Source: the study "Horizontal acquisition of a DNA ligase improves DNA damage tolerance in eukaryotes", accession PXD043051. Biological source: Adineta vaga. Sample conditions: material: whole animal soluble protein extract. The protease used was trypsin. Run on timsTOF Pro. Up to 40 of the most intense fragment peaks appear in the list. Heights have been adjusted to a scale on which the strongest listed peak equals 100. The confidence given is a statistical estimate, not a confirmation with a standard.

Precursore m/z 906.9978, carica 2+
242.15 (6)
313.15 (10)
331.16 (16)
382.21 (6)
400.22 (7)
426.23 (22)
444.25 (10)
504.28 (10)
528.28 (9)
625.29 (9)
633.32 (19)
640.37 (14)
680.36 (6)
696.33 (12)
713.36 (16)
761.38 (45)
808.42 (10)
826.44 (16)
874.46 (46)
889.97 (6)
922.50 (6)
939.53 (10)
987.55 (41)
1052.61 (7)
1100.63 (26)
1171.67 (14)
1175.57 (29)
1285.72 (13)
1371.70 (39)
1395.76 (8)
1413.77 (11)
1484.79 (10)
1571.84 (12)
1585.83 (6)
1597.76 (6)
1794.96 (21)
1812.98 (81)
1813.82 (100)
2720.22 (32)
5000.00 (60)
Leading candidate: LQSAQNALLLQEDTIR (firm, 99%)
PTMs: none; Calculated mass: 1811.9741 Da; Precursor error: +3.8 ppm; Intensity explained: 52%; Bond coverage: 10 of 15; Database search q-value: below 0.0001; Neutral mass: 1811.981 Da; Order not fixed by the main ion series: L1-Q2, S3-A4, D13-R16
Ions assigned: prec (1812.98), y7 (874.46), y6 (761.38), y8 (987.55), y9 (1100.63), y5 (633.32), b7 (713.36), b8 (826.44), y10 (1171.67), y11 (1285.72), y14 (1571.84), b7-NH3 (696.33), y12 (1413.77), y4 (504.28), b9 (939.53), b6-NH3 (625.29), b5 (528.28), y12-H2O (1395.76), b4 (400.22), b10 (1052.61), b2 (242.15), b4-H2O (382.21), b9-NH3 (922.50)
Another precursor seems to contribute: TQTLPVPAMNVNDSVTK (2+, m/z 907.98): b3 (331.16), b4 (444.25), b6 (640.37), y11 (1175.57), y13 (1371.70), y14 (1484.79), y15 (1585.83)